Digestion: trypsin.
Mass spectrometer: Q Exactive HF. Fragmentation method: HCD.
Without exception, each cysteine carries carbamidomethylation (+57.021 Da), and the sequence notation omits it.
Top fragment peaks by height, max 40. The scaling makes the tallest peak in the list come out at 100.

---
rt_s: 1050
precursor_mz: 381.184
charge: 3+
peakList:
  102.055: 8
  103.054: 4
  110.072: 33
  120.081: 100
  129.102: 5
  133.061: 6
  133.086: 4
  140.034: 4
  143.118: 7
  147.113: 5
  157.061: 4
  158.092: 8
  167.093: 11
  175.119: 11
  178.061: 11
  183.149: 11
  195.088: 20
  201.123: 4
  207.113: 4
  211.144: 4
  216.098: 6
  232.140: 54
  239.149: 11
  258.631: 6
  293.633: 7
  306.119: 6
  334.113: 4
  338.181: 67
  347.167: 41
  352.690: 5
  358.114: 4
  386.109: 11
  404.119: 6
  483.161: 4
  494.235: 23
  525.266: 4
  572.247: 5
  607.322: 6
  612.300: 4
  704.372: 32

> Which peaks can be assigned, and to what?
ion	m/z
y1	175.119
y2	232.140
y3	347.167
y4	494.235
y5	607.322
y6	704.372
y6^2	352.690
y1-NH3	158.092
a2	216.098
internal GH-CO	167.093
internal PL-CO	183.149
internal GH	195.088
internal PL	211.144
imm. E	102.055
imm. H	110.072
imm. F	120.081

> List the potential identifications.
NEGHPLFDGR (99%)

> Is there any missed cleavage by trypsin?
No, none.

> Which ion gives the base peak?
For m/z 120.081, the assignment is imm. F: the immonium ion of phenylalanine.